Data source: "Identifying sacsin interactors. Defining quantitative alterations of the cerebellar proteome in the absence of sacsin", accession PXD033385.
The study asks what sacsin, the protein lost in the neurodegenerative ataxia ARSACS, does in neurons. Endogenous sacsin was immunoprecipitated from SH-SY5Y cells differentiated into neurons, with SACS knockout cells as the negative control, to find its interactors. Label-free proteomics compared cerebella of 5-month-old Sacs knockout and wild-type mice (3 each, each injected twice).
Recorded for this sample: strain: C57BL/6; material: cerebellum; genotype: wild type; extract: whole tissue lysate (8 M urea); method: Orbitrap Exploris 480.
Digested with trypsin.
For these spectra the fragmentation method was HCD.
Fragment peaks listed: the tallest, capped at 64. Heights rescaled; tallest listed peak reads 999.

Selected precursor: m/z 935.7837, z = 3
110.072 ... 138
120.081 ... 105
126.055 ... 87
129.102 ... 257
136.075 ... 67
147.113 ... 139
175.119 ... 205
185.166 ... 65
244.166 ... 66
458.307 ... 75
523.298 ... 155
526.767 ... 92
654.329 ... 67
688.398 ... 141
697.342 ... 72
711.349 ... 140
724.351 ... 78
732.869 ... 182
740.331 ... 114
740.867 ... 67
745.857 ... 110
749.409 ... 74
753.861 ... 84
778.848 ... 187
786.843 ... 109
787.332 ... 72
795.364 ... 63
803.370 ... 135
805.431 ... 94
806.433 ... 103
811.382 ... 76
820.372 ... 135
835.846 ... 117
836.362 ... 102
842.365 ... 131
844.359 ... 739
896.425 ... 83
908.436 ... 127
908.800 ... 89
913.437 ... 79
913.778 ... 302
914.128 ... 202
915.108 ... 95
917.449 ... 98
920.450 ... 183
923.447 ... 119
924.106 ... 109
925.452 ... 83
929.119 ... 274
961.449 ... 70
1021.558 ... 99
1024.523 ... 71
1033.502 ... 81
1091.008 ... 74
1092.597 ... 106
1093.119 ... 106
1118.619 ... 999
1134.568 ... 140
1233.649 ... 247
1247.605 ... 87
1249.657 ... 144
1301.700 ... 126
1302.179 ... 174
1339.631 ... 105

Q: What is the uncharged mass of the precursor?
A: The m/z less the proton mass (1.00728), all multiplied by 3, is 2804.329 Da.

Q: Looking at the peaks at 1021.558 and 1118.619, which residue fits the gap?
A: The gap amounts to 97.061; the matching residue is proline (P) at residue mass 97.053.

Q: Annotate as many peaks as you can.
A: 175.119 y1 | 458.307 y4 | 688.398 y6 | 1021.558 y9 | 1118.619 y10 | 1233.649 y11 | 1033.502 y18 2+ | 1091.008 y19 2+ | 740.331 b6 | 896.425 b7 | 526.767 b8 2+ | 654.329 b11 2+ | 711.349 b12 2+ | 786.843 b13 2+ | 844.359 b14 2+ | 820.372 y15-NH3 2+ | 835.846 b14-NH3 2+ | 120.081 Imm-F | 136.075 Imm-Y

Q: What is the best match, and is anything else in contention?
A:
* KGYFEDRRPSANC(triox)DPYAVTEAIVR 0.90